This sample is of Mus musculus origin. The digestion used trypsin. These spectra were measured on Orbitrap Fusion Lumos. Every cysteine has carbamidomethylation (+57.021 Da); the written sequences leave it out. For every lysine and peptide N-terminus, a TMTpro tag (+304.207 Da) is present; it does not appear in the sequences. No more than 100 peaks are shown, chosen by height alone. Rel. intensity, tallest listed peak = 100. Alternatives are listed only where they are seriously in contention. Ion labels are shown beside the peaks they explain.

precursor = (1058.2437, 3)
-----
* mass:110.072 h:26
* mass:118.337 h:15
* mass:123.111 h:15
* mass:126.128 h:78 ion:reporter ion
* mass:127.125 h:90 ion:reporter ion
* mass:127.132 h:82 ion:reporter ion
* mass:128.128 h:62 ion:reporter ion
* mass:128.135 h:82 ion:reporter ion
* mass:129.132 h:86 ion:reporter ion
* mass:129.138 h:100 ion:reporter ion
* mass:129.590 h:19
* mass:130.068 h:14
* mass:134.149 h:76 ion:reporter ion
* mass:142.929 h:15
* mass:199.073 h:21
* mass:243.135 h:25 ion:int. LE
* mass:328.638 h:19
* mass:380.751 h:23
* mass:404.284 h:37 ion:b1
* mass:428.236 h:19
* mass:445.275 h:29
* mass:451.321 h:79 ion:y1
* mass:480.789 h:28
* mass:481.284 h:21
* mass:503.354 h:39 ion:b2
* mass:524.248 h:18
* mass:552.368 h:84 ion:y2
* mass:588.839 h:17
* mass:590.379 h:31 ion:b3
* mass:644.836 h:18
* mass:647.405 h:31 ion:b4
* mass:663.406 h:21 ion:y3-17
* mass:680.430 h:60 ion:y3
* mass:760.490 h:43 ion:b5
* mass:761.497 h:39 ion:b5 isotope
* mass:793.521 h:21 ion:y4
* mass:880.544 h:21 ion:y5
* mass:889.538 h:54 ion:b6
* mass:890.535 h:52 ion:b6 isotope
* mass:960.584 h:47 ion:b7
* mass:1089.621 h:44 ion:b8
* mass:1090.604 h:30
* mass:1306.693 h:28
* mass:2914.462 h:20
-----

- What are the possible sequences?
  VVSGLEAESESVTSELEIESLQTK (confidence 0.99)

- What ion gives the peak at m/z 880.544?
  The annotation at m/z 880.544 is y5, which stands for the last 5 residues (SLQTK), charge 1+.

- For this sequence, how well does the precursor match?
  From the calculated m/z, 1058.2371, an error of +6.2 ppm follows.